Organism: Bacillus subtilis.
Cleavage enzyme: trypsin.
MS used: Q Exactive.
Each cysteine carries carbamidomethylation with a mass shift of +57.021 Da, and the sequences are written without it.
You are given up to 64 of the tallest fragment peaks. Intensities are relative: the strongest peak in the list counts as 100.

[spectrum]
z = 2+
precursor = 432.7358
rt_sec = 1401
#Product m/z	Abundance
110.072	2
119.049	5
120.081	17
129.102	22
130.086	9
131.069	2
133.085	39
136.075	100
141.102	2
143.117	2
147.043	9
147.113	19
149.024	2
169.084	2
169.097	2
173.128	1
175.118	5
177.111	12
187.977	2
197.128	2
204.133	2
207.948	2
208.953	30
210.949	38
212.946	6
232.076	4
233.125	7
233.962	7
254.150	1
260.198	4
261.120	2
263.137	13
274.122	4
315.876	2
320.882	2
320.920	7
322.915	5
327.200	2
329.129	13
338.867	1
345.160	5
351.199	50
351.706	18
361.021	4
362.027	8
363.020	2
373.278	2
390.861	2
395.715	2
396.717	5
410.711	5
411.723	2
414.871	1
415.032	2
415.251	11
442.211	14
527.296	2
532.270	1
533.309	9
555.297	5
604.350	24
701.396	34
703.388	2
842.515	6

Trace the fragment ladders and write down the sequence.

A neutral mass of 863.457 Da follows from the precursor at m/z 432.7358 with charge 2+.

y series, read from the C-terminus, beginning at water plus a proton (19.018):
y1 147.113: +128.095 = K
y2 260.198: +113.085 = L/I
y3 373.278: +113.080 = L/I
y4 533.309: +160.031 = C(+57.02)
y5 604.350: +71.041 = A
y6 701.396: +97.046 = P
From the end of the y ladder to the whole peptide (MH+): 163.07 = Y

The peptide in the match is YPACILK, at 863.458 Da by calculation. Note that the steps do not separate L from I.

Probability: 0.99
Fragment ions:
mz,ion
147.11,y1
260.20,y2
373.28,y3
533.31,y4
604.35,y5
701.40,y6
351.20,y6^2
261.12,b2
129.10,y1-H2O
130.09,y1-NH3
233.13,a2
141.10,int. PA-CO
169.10,int. PA
232.08,int. AC
274.12,int. CI
345.16,int. ACI
442.21,int. PACI
136.08,Y immonium